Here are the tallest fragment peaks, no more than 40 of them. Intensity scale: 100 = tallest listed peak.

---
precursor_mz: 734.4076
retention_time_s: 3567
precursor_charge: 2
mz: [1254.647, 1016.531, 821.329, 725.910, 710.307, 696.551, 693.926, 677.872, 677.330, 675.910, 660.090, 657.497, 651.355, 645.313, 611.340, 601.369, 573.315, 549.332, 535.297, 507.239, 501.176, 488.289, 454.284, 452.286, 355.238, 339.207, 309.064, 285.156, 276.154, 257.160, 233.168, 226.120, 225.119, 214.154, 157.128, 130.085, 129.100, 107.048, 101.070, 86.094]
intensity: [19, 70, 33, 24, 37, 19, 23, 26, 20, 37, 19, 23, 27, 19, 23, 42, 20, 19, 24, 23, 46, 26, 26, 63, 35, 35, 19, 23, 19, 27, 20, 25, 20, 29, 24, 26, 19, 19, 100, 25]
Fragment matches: y2 at 276.154; y10 at 1016.531; y13(2+) at 677.872; b3 at 339.207; b4 at 452.286; b5 at 549.332; y1-17 at 130.085; immonium L/I at 86.094; immonium Q at 101.070
Proposed peptide: LPQLPGTSIEGVEK
Match confidence: 90%
Modifications: none; Chemical formula: C65H110N16O22; Calculated monoisotopic mass: 1466.7981 Da; Precursor mass error: +1.8 ppm; Protein: transketolase (L484_025582, W9RGS5); Residues: 606-619

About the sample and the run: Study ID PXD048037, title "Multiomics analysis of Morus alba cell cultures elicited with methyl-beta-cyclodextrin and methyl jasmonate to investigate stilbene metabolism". Sample source (organism): Morus alba. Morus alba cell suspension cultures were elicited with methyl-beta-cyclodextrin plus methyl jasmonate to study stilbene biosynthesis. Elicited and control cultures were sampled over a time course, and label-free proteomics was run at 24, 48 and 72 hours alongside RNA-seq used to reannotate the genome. Conditions of this sample: material: suspension culture cells; extract: total protein, phenol extraction, tryptic digest; treatment: control (unelicited); time: 24 h. For digestion, trypsin was used. Acquisition details: instrument 6550 iFunnel Q-TOF LC/MS, fragmentation CID.